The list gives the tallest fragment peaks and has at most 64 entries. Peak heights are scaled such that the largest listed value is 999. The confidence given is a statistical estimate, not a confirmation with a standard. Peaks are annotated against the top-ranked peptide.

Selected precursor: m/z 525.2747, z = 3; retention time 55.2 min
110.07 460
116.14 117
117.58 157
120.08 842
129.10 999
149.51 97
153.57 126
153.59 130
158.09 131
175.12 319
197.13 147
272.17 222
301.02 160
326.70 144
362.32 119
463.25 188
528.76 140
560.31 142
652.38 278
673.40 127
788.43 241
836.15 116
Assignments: 175.12 = y1+, 560.31 = y5+, 673.40 = y6+, 788.43 = y7+, 463.25 = y8++, 528.76 = y9++, 158.09 = y1-NH3+, 110.07 = imm. H, 120.08 = imm. F
Sequences that fit:
* FKELMHDLSNIAR (0.98)
PTMs: none; Chemical formula: C69H112N20O20S; Calculated mass: 1572.8082 Da; Mass error: -3.8 ppm; Matched intensity: 48%; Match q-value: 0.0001; Protein: Phospho-2-dehydro-3-deoxyheptonate aldolase (aroF, A0A0K2G860); Species: Nitrospira moscoviensis; Neutral mass: 1572.802 Da; Stretches of unproven order: F1-L4, S9-A12

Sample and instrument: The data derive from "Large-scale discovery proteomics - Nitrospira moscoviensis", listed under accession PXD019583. Organism: Nitrospira moscoviensis. Proteins were cut into peptides with trypsin. Data acquired on Q Exactive.